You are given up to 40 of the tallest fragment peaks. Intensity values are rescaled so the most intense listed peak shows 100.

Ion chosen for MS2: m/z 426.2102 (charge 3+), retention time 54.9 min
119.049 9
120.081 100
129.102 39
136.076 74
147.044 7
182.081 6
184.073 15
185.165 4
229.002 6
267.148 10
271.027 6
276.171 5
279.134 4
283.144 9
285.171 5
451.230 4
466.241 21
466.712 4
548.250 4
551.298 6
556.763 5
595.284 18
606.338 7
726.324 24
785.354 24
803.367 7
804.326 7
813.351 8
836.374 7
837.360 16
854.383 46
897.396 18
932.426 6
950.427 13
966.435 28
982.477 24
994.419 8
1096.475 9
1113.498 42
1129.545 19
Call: FFKQMEQRY [99%]
Modified residues: none
Formula: C59H85N15O15S
Calculated mass: 1275.6070 Da
Mass error: +1.4 ppm
Share of listed intensity explained: 57%
Bond coverage: 7 of 8
Order not fixed by the main ion series: Q7-R8
Peak annotations:
120.081: F immonium
136.076: Y immonium
182.081: y1+
267.148: a2+
276.171: int FK
466.241: y3+
551.298: b4+
556.763: y8-NH3++
595.284: y4+
726.324: y5+
836.374: y6-H2O+
837.360: y6-NH3+
854.383: y6+
982.477: y7+
1129.545: y8+

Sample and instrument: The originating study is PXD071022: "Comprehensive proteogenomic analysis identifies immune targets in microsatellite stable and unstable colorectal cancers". Sample origin: Homo sapiens. Experimental condition: material: primary tumor tissue (colon); clinical group: gastrointestinal stromal tumor; extract: HLA class I peptides (W6/32 immunoprecipitation). No digest: the peptides were measured without adding a protease. Note that the instrument was Orbitrap Ascend.